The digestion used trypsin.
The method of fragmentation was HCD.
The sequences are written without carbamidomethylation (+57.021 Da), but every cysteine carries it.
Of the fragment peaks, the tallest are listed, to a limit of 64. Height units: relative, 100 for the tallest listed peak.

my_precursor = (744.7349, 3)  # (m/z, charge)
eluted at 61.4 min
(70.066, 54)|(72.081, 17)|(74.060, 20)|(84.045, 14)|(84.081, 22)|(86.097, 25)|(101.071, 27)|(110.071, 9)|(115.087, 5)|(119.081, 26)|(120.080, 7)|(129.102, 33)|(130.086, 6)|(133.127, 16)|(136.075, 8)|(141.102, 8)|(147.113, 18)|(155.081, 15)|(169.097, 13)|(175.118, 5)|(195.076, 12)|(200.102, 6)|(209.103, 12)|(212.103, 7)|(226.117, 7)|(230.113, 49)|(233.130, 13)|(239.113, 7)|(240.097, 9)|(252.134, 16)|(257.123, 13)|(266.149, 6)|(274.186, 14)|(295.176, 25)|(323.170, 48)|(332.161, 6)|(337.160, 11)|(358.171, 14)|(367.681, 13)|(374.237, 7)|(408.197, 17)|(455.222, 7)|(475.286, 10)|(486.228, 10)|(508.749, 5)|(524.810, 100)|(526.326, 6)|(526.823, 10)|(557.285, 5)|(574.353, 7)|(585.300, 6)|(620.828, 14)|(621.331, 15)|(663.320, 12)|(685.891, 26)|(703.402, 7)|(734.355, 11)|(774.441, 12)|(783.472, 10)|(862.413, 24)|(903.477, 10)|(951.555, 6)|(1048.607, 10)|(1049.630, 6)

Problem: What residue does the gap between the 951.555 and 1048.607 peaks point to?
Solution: The two peaks differ by 97.052; this matches proline (P), residue mass 97.053.

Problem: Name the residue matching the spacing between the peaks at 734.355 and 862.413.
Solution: The separation is 128.058, consistent with glutamine (Q) at residue mass 128.059.

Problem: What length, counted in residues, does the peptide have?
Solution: The peptide is 23 residues long.

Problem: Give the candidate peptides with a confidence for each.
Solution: AHQAPSAAQPGPAPPAPAQLVQK - 99%

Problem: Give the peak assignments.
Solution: y10^2 (524.810), immonium P (70.066), internal SAA (230.113), internal PGPA (323.170), y1-H2O (129.102), immonium Q (101.071), y14^2 (685.891), immonium L/I (86.097), b9 (862.413), immonium K-NH3 (84.081), y1^2 (74.060), y1 (147.113), immonium V (72.081), b4 (408.197), internal PGP (252.134), internal PG (155.081), immonium Q-NH3 (84.045), internal SAAQ (358.171), b8^2 (367.681), internal AP (169.097), b7 (663.320), b2 (209.103), b8 (734.355), b3 (337.160), y10 (1048.607), y7 (783.472), immonium H (110.071), internal AP-CO (141.102), internal PSAAQ (455.222), internal SAA-H2O (212.103), y3 (374.237), internal QP (226.117), y9 (951.555), y1-NH3 (130.086), internal PAP (266.149), b7^2 (332.161), internal QA (200.102), b11^2 (508.749)

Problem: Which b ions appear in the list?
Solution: b2, b3, b4, b7, b8, b9 and b11.

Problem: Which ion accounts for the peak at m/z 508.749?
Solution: m/z 508.749 is b11^2: the first 11 residues (AHQAPSAAQPG), charge 2+.

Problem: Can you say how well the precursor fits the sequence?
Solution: theoretical_mz=744.7343; error=+0.8 ppm.